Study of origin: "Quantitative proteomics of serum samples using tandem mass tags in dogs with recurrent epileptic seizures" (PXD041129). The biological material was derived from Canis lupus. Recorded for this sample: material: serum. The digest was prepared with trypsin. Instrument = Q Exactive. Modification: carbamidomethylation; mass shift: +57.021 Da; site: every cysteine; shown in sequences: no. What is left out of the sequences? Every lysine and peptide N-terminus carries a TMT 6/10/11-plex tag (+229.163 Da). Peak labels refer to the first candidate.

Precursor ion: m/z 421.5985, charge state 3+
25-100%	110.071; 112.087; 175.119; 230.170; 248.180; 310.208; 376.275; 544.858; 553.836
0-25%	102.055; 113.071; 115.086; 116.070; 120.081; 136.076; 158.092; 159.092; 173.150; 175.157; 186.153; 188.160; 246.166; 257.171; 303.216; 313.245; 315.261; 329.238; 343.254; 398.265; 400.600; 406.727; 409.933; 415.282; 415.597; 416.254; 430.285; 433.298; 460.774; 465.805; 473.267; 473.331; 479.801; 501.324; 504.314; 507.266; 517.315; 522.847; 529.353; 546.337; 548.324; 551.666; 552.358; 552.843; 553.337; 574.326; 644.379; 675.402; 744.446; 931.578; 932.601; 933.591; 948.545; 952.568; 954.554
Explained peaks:
112.087	imm. R-NH3
158.092	y1-NH3
175.119	y1
230.170	whole tag
310.208	y3^2+
315.261	a1
343.254	b1
415.597	parent-H2O^3+
430.285	b2
460.774	y6^2+
501.324	b5^2+
529.353	b3
644.379	b4
Proposed sequence: LSVDKSR [almost certain]
Calculated mass: 1261.7760 Da; Precursor error: -1.8 ppm; Explained intensity: 33%; Bond coverage: 6 of 6; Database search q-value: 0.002; Precursor neutral mass: 1261.774 Da; Residues whose order the peaks leave open: none